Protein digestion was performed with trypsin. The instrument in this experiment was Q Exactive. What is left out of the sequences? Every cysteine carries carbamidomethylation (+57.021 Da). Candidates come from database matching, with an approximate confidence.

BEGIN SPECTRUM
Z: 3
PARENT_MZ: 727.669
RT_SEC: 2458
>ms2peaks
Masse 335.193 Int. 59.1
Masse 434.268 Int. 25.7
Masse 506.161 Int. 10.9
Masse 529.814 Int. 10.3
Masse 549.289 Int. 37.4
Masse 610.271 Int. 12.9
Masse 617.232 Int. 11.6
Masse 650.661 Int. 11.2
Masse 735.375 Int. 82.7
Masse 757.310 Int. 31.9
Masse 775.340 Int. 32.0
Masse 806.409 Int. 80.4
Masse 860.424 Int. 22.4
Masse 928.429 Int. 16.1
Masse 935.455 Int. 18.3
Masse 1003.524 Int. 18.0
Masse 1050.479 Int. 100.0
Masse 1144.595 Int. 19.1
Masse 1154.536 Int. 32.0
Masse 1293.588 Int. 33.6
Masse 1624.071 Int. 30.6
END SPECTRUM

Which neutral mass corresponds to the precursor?
In daltons, 2179.985, from (m/z − 1.00728) × 3.

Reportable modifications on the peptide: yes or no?
Yes, it carries oxidation on M3.

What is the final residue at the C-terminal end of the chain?
K (lysine).

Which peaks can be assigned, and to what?
1050.479 is y9; 735.375 is y6; 806.409 is y7; 335.193 is y3; 549.289 is y5; 1293.588 is y11; 775.340 is b7; 757.310 is b7-H2O; 434.268 is y4; 935.455 is y8; 928.429 is b9-NH3; 610.271 is y10-NH3²⁺

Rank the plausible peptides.
* LLM(ox)DDNGLGWDEAWDVTSK: almost certain

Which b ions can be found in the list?
b7.

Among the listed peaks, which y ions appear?
y3, y4, y5, y6, y7, y8, y9 and y11.

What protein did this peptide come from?
Alpha-glucan phosphorylase 2, cytosolic (PHS2, Q9SD76), residues 354 to 372; number of other genes with the same peptide: 2.